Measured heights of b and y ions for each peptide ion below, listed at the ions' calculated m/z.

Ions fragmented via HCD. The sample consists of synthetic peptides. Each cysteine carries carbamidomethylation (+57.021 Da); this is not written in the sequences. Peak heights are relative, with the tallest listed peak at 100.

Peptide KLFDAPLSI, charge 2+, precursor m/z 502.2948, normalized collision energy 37
132.102 / 89 = y1; 219.134 / 100 = y2; 242.186 / 5 = b2;
288.163 / 1 = b5^2; 336.689 / 2 = b6^2; 389.255 / 19 = b3;
429.271 / 4 = y4; 504.282 / 20 = b4; 575.319 / 99 = b5;
672.372 / 10 = b6; 785.456 / 18 = b7; 872.488 / 4 = b8

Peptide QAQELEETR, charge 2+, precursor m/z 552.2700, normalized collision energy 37
175.119 / 37 = y1; 200.103 / 32 = b2; 276.167 / 100 = y2;
324.172 / 2 = y5^2; 328.162 / 8 = b3; 405.209 / 53 = y3;
457.204 / 1 = b4; 534.252 / 94 = y4; 647.336 / 99 = y5;
776.378 / 81 = y6; 904.437 / 69 = y7; 975.474 / 23 = y8

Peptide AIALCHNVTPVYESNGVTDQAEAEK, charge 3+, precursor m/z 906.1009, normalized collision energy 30
147.113 / 17 = y1; 185.128 / 13 = b2; 256.166 / 11 = b3;
276.155 / 6 = y2; 347.193 / 22 = y3; 476.235 / 11 = y4;
490.753 / 10 = b9^2; 539.279 / 25 = b10^2; 547.272 / 17 = y5;
588.813 / 6 = b11^2; 670.345 / 5 = b12^2; 675.331 / 21 = y6;
778.382 / 5 = b14^2; 780.382 / 17 = b7; 790.358 / 32 = y7;
863.914 / 19 = b16^2; 868.902 / 5 = y16^2; 879.451 / 36 = b8;
891.405 / 100 = y8; 980.498 / 86 = b9; 990.474 / 19 = y9;
1047.495 / 46 = y10; 1161.538 / 22 = y11; 1176.619 / 60 = b11;
1248.570 / 29 = y12; 1339.683 / 10 = b12; 1377.613 / 13 = y13;
1468.725 / 5 = b13; 1540.676 / 5 = y14

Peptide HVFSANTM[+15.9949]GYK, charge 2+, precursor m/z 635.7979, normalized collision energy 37
147.113 / 14 = y1; 237.135 / 100 = b2; 310.176 / 9 = y2;
367.198 / 26 = y3; 379.185 / 2 = b7^2; 384.203 / 6 = b3;
471.235 / 2 = b4; 514.233 / 8 = y4; 542.272 / 4 = b5;
615.281 / 6 = y5; 656.315 / 5 = b6; 729.324 / 4 = y6;
757.363 / 3 = b7; 800.361 / 3 = y7; 887.393 / 5 = y8;
961.420 / 1 = b9; 1034.461 / 13 = y9; 1133.530 / 3 = y10

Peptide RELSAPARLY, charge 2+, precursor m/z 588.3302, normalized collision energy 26
182.081 / 13 = y1; 286.151 / 12 = b2; 295.165 / 13 = y2;
327.682 / 4 = b6^2; 399.235 / 4 = b3; 441.251 / 100 = b8^2;
486.267 / 4 = b4; 497.793 / 36 = b9^2; 557.304 / 45 = b5;
619.356 / 13 = y5; 690.393 / 7 = y6; 725.394 / 11 = b7;
890.509 / 19 = y8; 1019.552 / 28 = y9

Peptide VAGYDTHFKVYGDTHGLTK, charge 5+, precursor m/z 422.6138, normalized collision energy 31
147.113 / 100 = y1; 171.113 / 42 = b2; 248.160 / 37 = y2;
278.166 / 19 = y5^2; 328.690 / 54 = y6^2; 361.245 / 11 = y3;
414.714 / 24 = y8^2; 418.266 / 57 = y4; 496.246 / 41 = y9^2;
501.597 / 28 = y13^3; 535.279 / 27 = y14^3; 545.780 / 14 = y10^2;
555.325 / 24 = y5; 573.621 / 30 = y15^3; 609.828 / 17 = y11^2;
627.976 / 12 = y16^3; 656.373 / 26 = y6; 683.362 / 24 = y12^2;
744.331 / 10 = b7; 751.891 / 13 = y13^2; 802.415 / 13 = y14^2;
828.421 / 60 = y8; 859.928 / 26 = y15^2; 991.484 / 58 = y9;
1090.553 / 17 = y10

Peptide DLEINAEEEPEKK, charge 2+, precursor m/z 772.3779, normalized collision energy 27
147.113 / 8 = y1; 229.118 / 49 = b2; 275.208 / 15 = y2;
358.161 / 100 = b3; 404.250 / 1 = y3; 471.245 / 17 = b4;
501.303 / 42 = y4; 537.259 / 7 = y9^2; 585.288 / 8 = b5;
593.801 / 32 = y10^2; 630.346 / 12 = y5; 656.325 / 13 = b6;
658.322 / 38 = y11^2; 714.864 / 15 = y12^2; 759.388 / 19 = y6;
785.368 / 4 = b7; 888.431 / 27 = y7; 914.410 / 4 = b8;
959.468 / 31 = y8; 1043.453 / 7 = b9; 1073.511 / 81 = y9;
1186.595 / 29 = y10; 1269.548 / 1 = b11; 1315.638 / 11 = y11

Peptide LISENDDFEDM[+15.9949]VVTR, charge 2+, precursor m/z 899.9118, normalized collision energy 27
175.119 / 15 = y1; 227.175 / 50 = b2; 276.167 / 43 = y2;
314.207 / 19 = b3; 375.235 / 38 = y3; 443.250 / 6 = b4;
474.303 / 16 = y4; 557.293 / 4 = b5; 621.339 / 23 = y5;
678.790 / 13 = y11^2; 736.366 / 42 = y6; 743.312 / 4 = y12^2;
786.828 / 35 = y13^2; 787.347 / 11 = b7; 843.370 / 12 = y14^2;
865.408 / 64 = y7; 1012.477 / 57 = y8; 1127.504 / 50 = y9;
1242.531 / 45 = y10; 1356.574 / 61 = y11; 1485.616 / 24 = y12;
1572.648 / 100 = y13

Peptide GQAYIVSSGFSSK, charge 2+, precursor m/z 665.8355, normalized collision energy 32
147.113 / 4 = y1; 186.087 / 94 = b2; 234.145 / 8 = y2;
257.124 / 78 = b3; 321.177 / 21 = y3; 420.188 / 14 = b4;
468.245 / 9 = y4; 525.267 / 17 = y5; 533.272 / 5 = b5;
612.299 / 26 = y6; 632.340 / 2 = b6; 699.331 / 77 = y7;
798.399 / 100 = y8; 911.483 / 62 = y9; 1074.547 / 40 = y10;
1145.584 / 36 = y11

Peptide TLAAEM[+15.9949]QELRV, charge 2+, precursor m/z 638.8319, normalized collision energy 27
215.139 / 67 = b2; 274.187 / 16 = y2; 286.176 / 34 = b3;
357.213 / 8 = b4; 387.271 / 11 = y3; 396.208 / 4 = y6^2;
460.729 / 7 = y7^2; 486.256 / 3 = b5; 496.247 / 10 = y8^2;
516.314 / 11 = y4; 531.766 / 27 = y9^2; 580.292 / 6 = b10^2;
588.308 / 5 = y10^2; 644.373 / 16 = y5; 761.350 / 2 = b7;
791.408 / 27 = y6; 890.392 / 2 = b8; 920.451 / 36 = y7;
991.488 / 54 = y8; 1003.477 / 1 = b9; 1062.525 / 100 = y9;
1175.609 / 1 = y10

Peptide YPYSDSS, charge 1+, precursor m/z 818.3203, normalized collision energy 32
193.082 / 6 = y2; 261.123 / 100 = b2; 424.187 / 24 = b3;
511.219 / 14 = b4; 626.246 / 24 = b5; 655.257 / 64 = y6;
713.278 / 6 = b6

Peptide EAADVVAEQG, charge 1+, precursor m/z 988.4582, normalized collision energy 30
201.087 / 37 = b2; 204.098 / 17 = y2; 272.124 / 20 = b3;
333.140 / 9 = y3; 387.151 / 71 = b4; 404.178 / 10 = y4;
486.219 / 100 = b5; 585.288 / 41 = b6; 656.325 / 20 = b7

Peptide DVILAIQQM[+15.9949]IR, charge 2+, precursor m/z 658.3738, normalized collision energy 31
175.119 / 14 = y1; 215.103 / 75 = b2; 288.203 / 6 = y2;
328.187 / 89 = b3; 346.181 / 3 = y5^2; 402.723 / 7 = y6^2;
435.238 / 9 = y3; 438.242 / 3 = y7^2; 441.271 / 27 = b4;
494.784 / 7 = y8^2; 512.308 / 27 = b5; 551.326 / 4 = y9^2;
563.297 / 29 = y4; 625.392 / 4 = b6; 691.356 / 59 = y5;
804.440 / 66 = y6; 875.477 / 100 = y7; 988.561 / 57 = y8;
1101.645 / 9 = y9

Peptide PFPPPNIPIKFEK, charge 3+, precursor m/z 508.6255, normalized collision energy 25
245.128 / 18 = b2; 381.231 / 5 = y6^2; 543.321 / 5 = y9^2;
591.848 / 19 = y10^2; 640.374 / 100 = y11^2; 650.330 / 6 = b6;
713.908 / 4 = y12^2; 761.456 / 10 = y6; 1085.635 / 2 = y9